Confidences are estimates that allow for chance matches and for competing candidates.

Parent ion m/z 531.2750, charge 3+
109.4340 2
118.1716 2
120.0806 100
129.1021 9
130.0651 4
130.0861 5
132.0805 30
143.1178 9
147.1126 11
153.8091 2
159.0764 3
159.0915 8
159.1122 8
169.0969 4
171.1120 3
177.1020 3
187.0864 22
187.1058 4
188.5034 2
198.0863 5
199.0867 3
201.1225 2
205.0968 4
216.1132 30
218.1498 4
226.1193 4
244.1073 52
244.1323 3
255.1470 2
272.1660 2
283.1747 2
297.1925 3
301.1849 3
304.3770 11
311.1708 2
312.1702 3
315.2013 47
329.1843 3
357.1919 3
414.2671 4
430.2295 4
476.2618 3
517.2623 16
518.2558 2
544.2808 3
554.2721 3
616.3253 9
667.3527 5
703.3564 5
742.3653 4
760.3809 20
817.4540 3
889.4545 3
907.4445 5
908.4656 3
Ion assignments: y_1 +K (147.11); y_2 +A (218.15); y_3 +P (315.20); y_4 +D (430.23); y_5 +S (517.26); y_6 +V (616.33); y_7 +S (703.36); y_8 +G (760.38); y_9 +F (907.44); b_2 +GW (244.11); b_3 +L (357.19); b_9 (889.45); y_1-H2O (129.10); y_1-NH3 (130.09); y_2-NH3 (201.12); y_3-H2O (297.19); y_8-H2O (742.37); b_6-H2O (554.27); b_7-H2O (667.35); a_2 (216.11); LG-CO internal (143.12); GT internal (159.08); SV-CO internal (159.11); PA internal (169.10); LG internal (171.11); FG-CO internal (177.10); SV internal (187.11); FG internal (205.10); imm(F) (120.08); imm(W) (159.09)
First choice: GWLGTGIFGSVSDPAK, confident, 99%
PTMs: none
Precursor error: -0.7 ppm
Share of listed intensity explained: 75%
Bond coverage: 11 of 15
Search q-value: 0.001
Measured neutral mass: 1590.803 Da
Residues whose order the peaks leave open: G1-W2, G4-I7

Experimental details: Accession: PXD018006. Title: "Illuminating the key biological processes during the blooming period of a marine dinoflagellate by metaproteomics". The origin of the sample is Prorocentrum donghaiense. Sample details: material: cells (field phytoplankton); setting: coastal sea, dinoflagellate bloom area; extract: tryptic peptides, high-pH reversed-phase fraction. The protease here was trypsin. Instrument and fragmentation method: Q Exactive HF, HCD.